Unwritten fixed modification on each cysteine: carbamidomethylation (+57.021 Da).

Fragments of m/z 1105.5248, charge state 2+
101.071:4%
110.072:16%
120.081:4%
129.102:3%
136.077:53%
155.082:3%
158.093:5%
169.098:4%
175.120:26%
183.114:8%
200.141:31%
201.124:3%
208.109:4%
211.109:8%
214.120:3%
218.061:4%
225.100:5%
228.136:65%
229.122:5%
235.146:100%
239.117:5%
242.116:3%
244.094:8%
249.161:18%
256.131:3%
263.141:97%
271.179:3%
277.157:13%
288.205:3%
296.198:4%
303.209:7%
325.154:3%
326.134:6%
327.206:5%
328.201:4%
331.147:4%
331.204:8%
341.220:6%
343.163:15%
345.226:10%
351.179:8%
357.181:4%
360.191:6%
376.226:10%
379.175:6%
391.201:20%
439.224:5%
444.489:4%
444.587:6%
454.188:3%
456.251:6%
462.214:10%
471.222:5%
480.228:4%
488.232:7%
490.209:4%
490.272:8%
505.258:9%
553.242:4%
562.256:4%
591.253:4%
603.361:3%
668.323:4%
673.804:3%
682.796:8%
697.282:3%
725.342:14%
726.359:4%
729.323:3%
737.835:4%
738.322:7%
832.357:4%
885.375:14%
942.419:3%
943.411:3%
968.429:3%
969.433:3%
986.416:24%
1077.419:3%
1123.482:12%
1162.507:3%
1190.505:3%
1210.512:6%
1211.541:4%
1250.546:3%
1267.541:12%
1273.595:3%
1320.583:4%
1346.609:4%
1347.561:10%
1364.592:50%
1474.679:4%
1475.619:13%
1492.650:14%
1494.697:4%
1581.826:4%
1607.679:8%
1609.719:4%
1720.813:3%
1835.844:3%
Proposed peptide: VYINLDQPGSHTCGYCGLR, probability 99%
PTMs: only the fixed ones
Calculated mass: 2209.0045 Da
Precursor error: +13.8 ppm
Matched intensity: 79%
Cleavages seen: 17 of 18
Protein: NADH dehydrogenase [ubiquinone] iron-sulfur protein 6, mitochondrial (CSKR_202349, A0A8T1MW07)
Position in protein: 92-110
Precursor neutral mass: 2209.035 Da
Residues the ladder does not order: V1-Y2
Assigned peaks:
m/z 101.071: immonium Q
m/z 110.072: immonium H
m/z 136.077: immonium Y
m/z 155.082: int PG
m/z 158.093: y1-NH3+
m/z 175.120: y1+
m/z 200.141: int IN-CO
m/z 201.124: int LD-CO
m/z 218.061: int CG
m/z 225.100: int SH
m/z 228.136: int IN
m/z 229.122: int LD
m/z 235.146: a2+
m/z 239.117: int HT
m/z 242.116: int PGS
m/z 244.094: int DQ
m/z 249.161: int YI-CO
m/z 263.141: b2+
m/z 271.179: y2-NH3+
m/z 277.157: int YI
m/z 288.205: y2+
m/z 328.201: y3-NH3+
m/z 331.147: int CGL
m/z 341.220: int INL
m/z 343.163: int NLD
m/z 345.226: y3+
m/z 357.181: int LDQ
m/z 376.226: b3+
m/z 379.175: int PGSH
m/z 391.201: int YIN
m/z 456.251: int INLD
m/z 471.222: int NLDQ
m/z 488.232: y4-NH3+
m/z 490.272: b4+
m/z 505.258: y4+
m/z 553.242: y9-H2O++
m/z 603.361: b5+
m/z 668.323: y5+
m/z 682.796: y12++
m/z 725.342: y6+
m/z 738.322: y13-NH3++
m/z 885.375: y7+
m/z 986.416: y8+
m/z 1123.482: y9+
m/z 1210.512: y10+
m/z 1267.541: y11+
m/z 1347.561: y12-NH3+
m/z 1364.592: y12+
m/z 1475.619: y13-NH3+
m/z 1492.650: y13+
m/z 1607.679: y14+

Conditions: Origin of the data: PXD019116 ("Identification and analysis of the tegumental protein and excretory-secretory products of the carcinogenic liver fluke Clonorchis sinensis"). The study covers Rattus norvegicus and Clonorchis sinensis. Conditions of this sample: time: adult stage. The protease used was trypsin. The experiment used LTQ Orbitrap Elite as its mass spectrometer.